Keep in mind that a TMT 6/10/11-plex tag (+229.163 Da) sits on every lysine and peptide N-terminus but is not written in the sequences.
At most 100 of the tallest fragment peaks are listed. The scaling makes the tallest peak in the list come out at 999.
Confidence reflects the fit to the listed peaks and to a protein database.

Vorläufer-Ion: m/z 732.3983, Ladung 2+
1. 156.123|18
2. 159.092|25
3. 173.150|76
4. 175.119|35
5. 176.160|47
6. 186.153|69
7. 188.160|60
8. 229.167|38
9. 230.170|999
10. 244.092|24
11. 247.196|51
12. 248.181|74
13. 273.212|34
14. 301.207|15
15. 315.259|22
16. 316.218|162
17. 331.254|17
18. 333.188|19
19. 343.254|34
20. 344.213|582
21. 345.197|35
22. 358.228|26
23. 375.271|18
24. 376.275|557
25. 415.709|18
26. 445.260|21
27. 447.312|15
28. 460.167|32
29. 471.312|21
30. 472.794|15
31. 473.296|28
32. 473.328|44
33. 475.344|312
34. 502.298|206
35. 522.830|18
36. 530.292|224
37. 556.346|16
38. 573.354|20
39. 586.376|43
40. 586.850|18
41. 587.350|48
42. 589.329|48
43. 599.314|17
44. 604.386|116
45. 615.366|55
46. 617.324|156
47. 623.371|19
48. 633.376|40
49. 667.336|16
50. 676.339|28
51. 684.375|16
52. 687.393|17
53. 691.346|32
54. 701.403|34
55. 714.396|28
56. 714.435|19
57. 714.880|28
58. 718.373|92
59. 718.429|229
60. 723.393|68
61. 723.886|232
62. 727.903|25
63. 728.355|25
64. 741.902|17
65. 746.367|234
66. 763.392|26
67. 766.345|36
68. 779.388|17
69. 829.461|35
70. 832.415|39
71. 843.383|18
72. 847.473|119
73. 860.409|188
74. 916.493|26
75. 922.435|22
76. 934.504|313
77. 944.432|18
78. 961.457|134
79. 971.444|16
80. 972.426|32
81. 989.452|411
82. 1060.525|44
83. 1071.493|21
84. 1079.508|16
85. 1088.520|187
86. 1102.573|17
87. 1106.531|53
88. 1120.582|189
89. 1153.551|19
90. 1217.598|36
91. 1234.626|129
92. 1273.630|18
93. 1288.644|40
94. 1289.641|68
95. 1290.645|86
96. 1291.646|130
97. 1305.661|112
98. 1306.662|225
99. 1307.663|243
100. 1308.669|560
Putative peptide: NWSENEVK
Certainty: high, 99%
Calculated monoisotopic mass: 1462.7822 Da; Mass error: -0.1 ppm; Intensity explained: 66%; Backbone bonds with an ion: 7 of 7; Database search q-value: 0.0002; From protein: Large ribosomal subunit protein uL29m (mRpL47, Q8T3V6); Residues: 68-75; Species: Drosophila melanogaster; Order not shown by the fragments: none
Fragment ions:
Imm-W 159.092
whole tag 230.170
internal EN 244.092
a(1) 316.218
b(1) 344.213
y(1) 376.275
internal SENE 460.167
y(2) 475.344
a(2) 502.298
b(2) 530.292
y(3)-H2O 586.376
a(3) 589.329
b(3)-H2O 599.314
y(3) 604.386
b(3) 617.324
y(4)-NH3 701.403
a(4) 718.373
y(4) 718.429
precursor-H2O++ 723.393
precursor-NH3++ 723.886
b(4)-H2O 728.355
b(4) 746.367
y(5)-H2O 829.461
a(5) 832.415
b(5)-NH3 843.383
y(5) 847.473
b(5) 860.409
y(6)-H2O 916.493
y(6) 934.504
a(6) 961.457
b(6)-H2O 971.444
b(6)-NH3 972.426
b(6) 989.452
a(7) 1060.525
b(7)-NH3 1071.493
b(7) 1088.520
y(7)-H2O 1102.573
y(7) 1120.582

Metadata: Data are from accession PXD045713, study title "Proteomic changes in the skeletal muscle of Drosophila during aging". Species sampled: Drosophila melanogaster. Experimental condition: run type: fraction series; strain: w1118; material: thorax (skeletal muscle), male; mixed conditions: age 1 week and 8 weeks; fraction: 12. The protein sample was treated with trypsin for digestion. Peptides were fragmented with HCD and the spectra were recorded on Orbitrap Fusion.